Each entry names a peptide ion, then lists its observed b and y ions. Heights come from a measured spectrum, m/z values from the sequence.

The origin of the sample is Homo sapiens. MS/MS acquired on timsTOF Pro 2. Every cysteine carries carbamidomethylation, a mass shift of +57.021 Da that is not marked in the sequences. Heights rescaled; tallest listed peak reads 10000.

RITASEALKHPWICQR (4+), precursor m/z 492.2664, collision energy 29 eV
303.178[2556] y2,
371.240[2783] b3,
430.216[4829] y6++,
442.277[4885] b4,
463.208[7729] y3,
485.788[4885] b9++,
498.745[5908] y7++,
529.309[4885] b5,
554.317[10000] b10++,
562.793[3806] y8++,
576.292[5854] y4,
602.844[7896] b11++,
619.335[5000] y9++,
654.853[4717] y10++,
658.352[4260] b6,
695.883[1932] b12++,
719.375[4602] y11++,
729.389[2898] b7,
762.372[9375] y5,
762.891[3635] y12++,
842.473[4033] b8,
859.424[5283] y6,
970.568[3750] b9,
996.483[5112] y7,
1124.578[3352] y8,
1237.662[3977] y9

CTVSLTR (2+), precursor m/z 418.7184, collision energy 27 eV
276.167[3525] y2,
361.154[5322] b3,
389.251[2820] y3,
476.283[10000] y4,
575.351[9937] y5,
676.399[5386] y6

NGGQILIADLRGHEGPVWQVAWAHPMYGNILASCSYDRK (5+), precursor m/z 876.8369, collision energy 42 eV
229.093[5576] b3,
303.214[5781] y2,
357.152[7891] b4,
414.687[7007] y6++,
418.241[4695] y3,
458.203[6123] y7++,
470.236[4558] b5,
493.722[2993] y8++,
550.264[612] y9++,
581.304[5034] y4,
583.320[3877] b6,
606.806[7075] y10++,
663.827[5918] y11++,
668.336[4897] y5,
673.370[4219] b13++,
692.338[5376] y12++,
696.404[3130] b7,
766.402[2041] b15++,
767.441[4626] b8,
828.367[5308] y6,
887.916[7007] y15++,
915.399[3743] y7,
957.503[5239] b18++,
986.436[10000] y8,
991.964[5103] y17++,
1071.066[6191] b20++,
1085.004[5444] y18++,
1099.520[3538] y9,
1120.522[4490] y19++,
1170.057[3333] y20++,
1212.604[2177] y10,
1234.086[6191] y21++,
1235.143[5576] b23++,
1453.697[2449] y25++,
1499.251[4421] b27++

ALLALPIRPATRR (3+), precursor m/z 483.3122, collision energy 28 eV
298.213[3098] b3,
369.250[3069] b4,
435.275[3716] y7++,
483.801[6226] y8++,
540.343[3806] y9++,
575.862[4543] y10++,
600.358[1357] y5,
632.404[10000] y11++,
688.946[3303] y12++

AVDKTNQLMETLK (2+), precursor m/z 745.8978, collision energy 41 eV
361.245[6406] y3,
414.235[8643] b4,
490.287[10000] y4,
621.328[4758] y5,
734.412[874] y6,
757.384[7573] b7,
870.468[4951] b8,
976.513[5825] y8,
1001.508[7085] b9,
1077.561[3787] y9,
1130.551[874] b10,
1231.599[3591] b11,
1320.683[5435] y11

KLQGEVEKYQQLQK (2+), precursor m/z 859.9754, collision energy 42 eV
147.113[1085] y1,
275.171[3977] y2,
516.314[10000] y4,
556.309[6987] b5,
655.377[6025] b6,
784.420[7227] b7,
912.515[7710] b8,
935.531[8071] y7,
1064.573[6748] y8,
1075.578[4939] b9,
1292.684[6265] y10,
1331.695[7109] b11,
1590.849[2410] y13

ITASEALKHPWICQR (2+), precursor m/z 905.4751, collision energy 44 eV
373.208[7954] b4,
686.372[10000] b7,
814.467[1085] b8,
859.424[8555] y6,
951.526[7349] b9,
996.483[7227] y7